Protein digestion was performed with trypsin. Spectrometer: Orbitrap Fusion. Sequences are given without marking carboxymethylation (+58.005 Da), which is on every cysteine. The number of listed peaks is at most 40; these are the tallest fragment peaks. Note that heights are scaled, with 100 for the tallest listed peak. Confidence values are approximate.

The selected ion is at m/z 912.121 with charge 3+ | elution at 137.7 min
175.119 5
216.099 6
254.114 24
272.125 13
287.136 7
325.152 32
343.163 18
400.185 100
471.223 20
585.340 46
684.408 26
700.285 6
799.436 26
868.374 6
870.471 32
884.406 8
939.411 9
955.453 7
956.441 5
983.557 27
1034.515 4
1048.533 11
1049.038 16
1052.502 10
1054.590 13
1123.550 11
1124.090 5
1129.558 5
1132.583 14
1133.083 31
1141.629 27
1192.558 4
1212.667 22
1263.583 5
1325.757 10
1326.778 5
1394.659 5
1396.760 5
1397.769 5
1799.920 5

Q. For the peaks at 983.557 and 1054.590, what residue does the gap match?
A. Difference 71.033, in line with alanine (A) (residue mass 71.037).

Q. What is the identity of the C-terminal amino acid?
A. Arginine (R).

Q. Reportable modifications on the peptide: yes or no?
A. Yes, it is modified: acetylation on the N-terminus.

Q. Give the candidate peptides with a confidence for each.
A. (ac)-AASAGAPAPAEGSEEALASALADVPELAR
Match confidence: secure

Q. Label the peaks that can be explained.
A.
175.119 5 y(1)
216.099 6 internal SAG
254.114 24 b(3)-H2O
272.125 13 b(3)
287.136 7 internal ASAG
325.152 32 b(4)-H2O
343.163 18 b(4)
400.185 100 b(5)
471.223 20 b(6)
585.340 46 y(5)
684.408 26 y(6)
700.285 6 ?
799.436 26 y(7)
868.374 6 ?
870.471 32 y(8)
884.406 8 ?
939.411 9 ?
955.453 7 ?
956.441 5 ?
983.557 27 y(9)
1034.515 4 ?
1048.533 11 y(21)++
1049.038 16 y(21)++ 13C
1052.502 10 ?
1054.590 13 y(10)
1123.550 11 ?
1124.090 5 ?
1129.558 5 ?
1132.583 14 y(23)++
1133.083 31 y(23)++ 13C
1141.629 27 y(11)
1192.558 4 ?
1212.667 22 y(12)
1263.583 5 ?
1325.757 10 y(13)
1326.778 5 ?
1394.659 5 ?
1396.760 5 ?
1397.769 5 ?
1799.920 5 ?

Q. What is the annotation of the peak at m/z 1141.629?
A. The ion y(11) accounts for m/z 1141.629: the last 11 residues (SALADVPELAR), charge 1+.

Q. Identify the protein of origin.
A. 1,4-alpha-glucan-branching enzyme (GBE1, A0A4X1UK09), residues 2 to 30 (other genes whose proteins hold it: 2).